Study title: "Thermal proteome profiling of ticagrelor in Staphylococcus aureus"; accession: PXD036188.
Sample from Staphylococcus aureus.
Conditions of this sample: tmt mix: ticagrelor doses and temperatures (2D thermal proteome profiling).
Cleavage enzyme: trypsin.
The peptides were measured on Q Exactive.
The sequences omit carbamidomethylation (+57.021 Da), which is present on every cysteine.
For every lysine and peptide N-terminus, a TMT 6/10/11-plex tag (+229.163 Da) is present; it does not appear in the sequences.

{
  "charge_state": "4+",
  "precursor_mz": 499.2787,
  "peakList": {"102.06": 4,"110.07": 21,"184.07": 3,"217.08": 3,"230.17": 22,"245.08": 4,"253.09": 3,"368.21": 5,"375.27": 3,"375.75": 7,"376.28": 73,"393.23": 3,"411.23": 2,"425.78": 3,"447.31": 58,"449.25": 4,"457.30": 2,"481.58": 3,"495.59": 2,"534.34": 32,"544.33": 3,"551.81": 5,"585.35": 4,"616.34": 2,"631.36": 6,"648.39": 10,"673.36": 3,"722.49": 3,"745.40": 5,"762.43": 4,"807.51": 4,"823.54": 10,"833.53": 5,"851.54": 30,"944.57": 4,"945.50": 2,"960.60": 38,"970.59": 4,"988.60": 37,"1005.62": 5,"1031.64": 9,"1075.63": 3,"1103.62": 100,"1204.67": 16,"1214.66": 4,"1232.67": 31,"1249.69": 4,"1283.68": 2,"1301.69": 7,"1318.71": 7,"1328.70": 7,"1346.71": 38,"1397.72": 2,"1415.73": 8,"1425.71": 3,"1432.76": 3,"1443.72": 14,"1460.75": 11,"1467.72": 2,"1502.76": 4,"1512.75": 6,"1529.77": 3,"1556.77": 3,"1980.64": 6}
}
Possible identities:
1) YKTHDENNSAK, high, 99%
PTMs: only the fixed ones; Elemental formula: C78[13C]12H143N20[15N]3O27; Calculated monoisotopic mass: 1993.0837 Da; Precursor mass error: +1.0 ppm; Intensity explained: 84%; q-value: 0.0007; Protein match: Small ribosomal subunit protein uS17 (rpsQ, Q99S30)
What each peak is: 1103.62: b5 | 376.28: y1 | 447.31: y2 | 1346.71: b7 | 960.60: a4 | 988.60: b4 | 534.34: y3 | 1232.67: b6 | 851.54: b3 | 230.17: whole tag | 110.07: H immonium | 1204.67: a6 | 1443.72: b8-NH3 | 1460.75: b8 | 823.54: a3 | 648.39: y4 | 375.75: b2++ | 1318.71: a7 | 1328.70: b7-H2O | 631.36: y4-NH3 | 745.40: y5-NH3 | 833.53: b3-H2O | 102.06: E immonium | 245.08: DE internal | 1214.66: b6-H2O | 970.59: b4-H2O | 762.43: y5 | 253.09: HD internal | 1432.76: a8 | 722.49: a2 | 217.08: DE-CO internal | 1529.77: b9-H2O | 1075.63: a5 | 393.23: b1